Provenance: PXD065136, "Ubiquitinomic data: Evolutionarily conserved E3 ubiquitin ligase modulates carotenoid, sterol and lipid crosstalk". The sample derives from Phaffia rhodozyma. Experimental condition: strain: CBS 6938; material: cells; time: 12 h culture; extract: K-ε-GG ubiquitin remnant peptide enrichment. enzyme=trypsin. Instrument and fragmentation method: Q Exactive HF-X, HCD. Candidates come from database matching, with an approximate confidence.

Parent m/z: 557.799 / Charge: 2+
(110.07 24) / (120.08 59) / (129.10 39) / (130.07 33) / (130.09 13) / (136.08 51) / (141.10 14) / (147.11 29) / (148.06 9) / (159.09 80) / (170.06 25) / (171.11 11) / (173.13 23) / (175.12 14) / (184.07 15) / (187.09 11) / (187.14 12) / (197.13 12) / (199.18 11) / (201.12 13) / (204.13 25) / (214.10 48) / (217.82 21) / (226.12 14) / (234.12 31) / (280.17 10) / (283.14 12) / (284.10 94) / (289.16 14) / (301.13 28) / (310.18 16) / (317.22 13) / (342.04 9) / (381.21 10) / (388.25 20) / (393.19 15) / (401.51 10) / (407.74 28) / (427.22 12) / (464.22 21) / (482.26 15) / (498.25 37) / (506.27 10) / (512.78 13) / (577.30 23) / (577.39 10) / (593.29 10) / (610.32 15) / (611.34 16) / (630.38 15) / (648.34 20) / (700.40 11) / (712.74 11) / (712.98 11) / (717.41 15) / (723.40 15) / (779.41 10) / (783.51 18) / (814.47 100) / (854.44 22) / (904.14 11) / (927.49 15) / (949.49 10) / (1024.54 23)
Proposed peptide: WNPSLEAIGK, very strong
Mods: none
Chemical formula: C51H79N13O15
Calculated monoisotopic mass: 1113.5819 Da
Intensity explained: 40%
Bond coverage: 7 of 9
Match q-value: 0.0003
Organism: Phaffia rhodozyma
Residues whose order the peaks leave open: W1-N2, L5-E6
Matched peaks: 147.11 is y1, 204.13 is y2, 317.22 is y3, 388.25 is y4, 630.38 is y6, 717.41 is y7, 814.47 is y8, 407.74 is y8^2, 301.13 is b2, 129.10 is y1-H2O, 130.09 is y1-NH3, 284.10 is b2-NH3, 427.22 is PSLE internal, 498.25 is PSLEA internal, 611.34 is PSLEAI internal, 159.09 is immonium W